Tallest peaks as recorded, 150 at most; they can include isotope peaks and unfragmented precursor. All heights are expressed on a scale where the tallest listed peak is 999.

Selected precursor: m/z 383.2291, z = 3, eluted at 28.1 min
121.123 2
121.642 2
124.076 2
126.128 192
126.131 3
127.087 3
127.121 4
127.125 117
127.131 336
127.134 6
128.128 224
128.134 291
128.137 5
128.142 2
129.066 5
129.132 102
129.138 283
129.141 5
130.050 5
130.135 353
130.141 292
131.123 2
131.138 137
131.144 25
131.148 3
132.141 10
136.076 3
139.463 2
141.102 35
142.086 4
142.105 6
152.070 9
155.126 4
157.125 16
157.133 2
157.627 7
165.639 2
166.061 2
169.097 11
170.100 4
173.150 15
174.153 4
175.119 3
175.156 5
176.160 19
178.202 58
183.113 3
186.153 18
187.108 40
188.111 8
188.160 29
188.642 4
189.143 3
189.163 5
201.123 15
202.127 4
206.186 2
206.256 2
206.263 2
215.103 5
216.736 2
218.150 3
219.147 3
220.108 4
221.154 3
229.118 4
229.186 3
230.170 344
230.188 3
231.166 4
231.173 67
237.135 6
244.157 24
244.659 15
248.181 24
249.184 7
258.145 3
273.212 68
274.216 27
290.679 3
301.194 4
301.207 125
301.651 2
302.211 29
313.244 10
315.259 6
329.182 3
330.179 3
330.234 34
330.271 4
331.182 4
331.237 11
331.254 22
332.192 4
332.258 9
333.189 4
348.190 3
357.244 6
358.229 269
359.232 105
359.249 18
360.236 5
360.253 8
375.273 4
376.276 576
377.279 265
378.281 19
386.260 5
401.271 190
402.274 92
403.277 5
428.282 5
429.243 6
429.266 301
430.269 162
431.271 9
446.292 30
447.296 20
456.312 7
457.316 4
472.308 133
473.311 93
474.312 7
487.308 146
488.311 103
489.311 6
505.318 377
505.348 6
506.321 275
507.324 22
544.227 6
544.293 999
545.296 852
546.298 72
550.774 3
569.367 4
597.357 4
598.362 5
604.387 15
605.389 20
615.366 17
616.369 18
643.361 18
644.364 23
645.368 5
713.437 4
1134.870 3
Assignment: [TMT6plex]-AGADVEK[TMT6plex] (0.99)
Elemental formula: C44[13C]8H88N10[15N]2O16
Theoretical neutral mass: 1146.6650 Da
Precursor mass error: +0.4 ppm
Matched intensity: 76%
Bonds covered: 6 of 6
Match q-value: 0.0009
From protein: Urocanate hydratase (Uroc1, Q8VC12)
Residues: 414-420
Species: Mus musculus
Observed mass: 1146.665 Da
Residues whose order the peaks leave open: none
Peak assignments: 376.276: y1+, 188.642: y1++, 505.318: y2+, 604.387: y3+, 301.207: b1+, 358.229: b2+, 429.266: b3+, 544.293: b4+, 643.361: b5+, 359.249: y1-NH3+, 487.308: y2-H2O+, 244.157: y2-H2O++, 273.212: a1+, 330.234: a2+, 401.271: a3+, 615.366: a5+, 129.066: GA internal, 187.108: DV-CO internal, 201.123: VE-CO internal, 215.103: DV internal, 229.118: VE internal, 230.170: cleaved tag, 126.128: tag reporter, 126.131: tag reporter, 127.121: tag reporter, 127.125: tag reporter, 127.131: tag reporter, 127.134: tag reporter, 128.128: tag reporter, 128.134: tag reporter, 128.137: tag reporter, 128.142: tag reporter, 129.132: tag reporter, 129.138: tag reporter, 129.141: tag reporter, 130.135: tag reporter, 130.141: tag reporter, 131.138: tag reporter, 131.144: tag reporter, 131.148: tag reporter, 132.141: tag reporter isotope, 188.111: DV-CO internal isotope, 202.127: VE-CO internal isotope, 231.173: cleaved tag isotope, 244.659: y2-H2O++ isotope, 274.216: a1+ isotope, 302.211: b1+ isotope, 331.237: a2+ isotope, 359.232: b2+ isotope, 360.236: b2+ 2nd isotope, 360.253: y1-NH3+ isotope, 377.279: y1+ isotope, 378.281: y1+ 2nd isotope, 402.274: a3+ isotope, 403.277: a3+ 2nd isotope, 430.269: b3+ isotope, 431.271: b3+ 2nd isotope

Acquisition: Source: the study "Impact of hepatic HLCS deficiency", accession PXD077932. The material is from Mus musculus. The sample: run type: fraction series; material: liver; genotype: Hlcs floxed; time: 24 h fasted; tmt mix: eGFP-injected control and iCre-injected Hlcs liver knockout; fraction: 18. enzyme=trypsin. Mass spectrometer: Orbitrap Fusion Lumos. Fragmentation method: HCD.